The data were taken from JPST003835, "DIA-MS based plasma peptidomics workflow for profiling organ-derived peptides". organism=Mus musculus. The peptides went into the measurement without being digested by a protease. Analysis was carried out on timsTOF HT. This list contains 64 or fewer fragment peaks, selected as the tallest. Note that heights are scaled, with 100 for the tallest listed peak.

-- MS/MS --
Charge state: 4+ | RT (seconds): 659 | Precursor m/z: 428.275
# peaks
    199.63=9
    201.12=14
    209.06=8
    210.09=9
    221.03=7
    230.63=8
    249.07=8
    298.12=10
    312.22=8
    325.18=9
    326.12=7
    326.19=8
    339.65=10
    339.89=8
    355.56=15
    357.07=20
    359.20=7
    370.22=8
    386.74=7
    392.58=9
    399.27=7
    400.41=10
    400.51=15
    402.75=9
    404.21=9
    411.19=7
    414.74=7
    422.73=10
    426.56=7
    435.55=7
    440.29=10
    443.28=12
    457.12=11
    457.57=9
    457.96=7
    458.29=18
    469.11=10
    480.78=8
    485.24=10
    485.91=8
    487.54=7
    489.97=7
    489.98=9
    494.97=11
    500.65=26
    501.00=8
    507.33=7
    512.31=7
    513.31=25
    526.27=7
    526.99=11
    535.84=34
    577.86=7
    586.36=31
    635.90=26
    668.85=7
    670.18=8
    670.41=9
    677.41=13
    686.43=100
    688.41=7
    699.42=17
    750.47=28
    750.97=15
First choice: LPKTVTGKIERAKLR
Estimated probability: 99%
Molecular formula: C76H140N24O20
Share of listed intensity explained: 39%
From protein: Acyl-coenzyme A synthetase ACSM2, mitochondrial (Acsm2, Q8K0L3)
Protein positions: 551-565
Organism: Mus musculus
Labelled peaks: [(386.74, "y6++"), (399.27, "y3-NH3"), (440.29, "b4"), (443.28, "y7++"), (457.96, "y12+++"), (500.65, "y13+++"), (507.33, "y8++"), (535.84, "y9++"), (577.86, "y10-NH3++"), (586.36, "y10++"), (635.90, "y11++"), (677.41, "y12-H2O++"), (686.43, "y12++"), (750.47, "y13++")]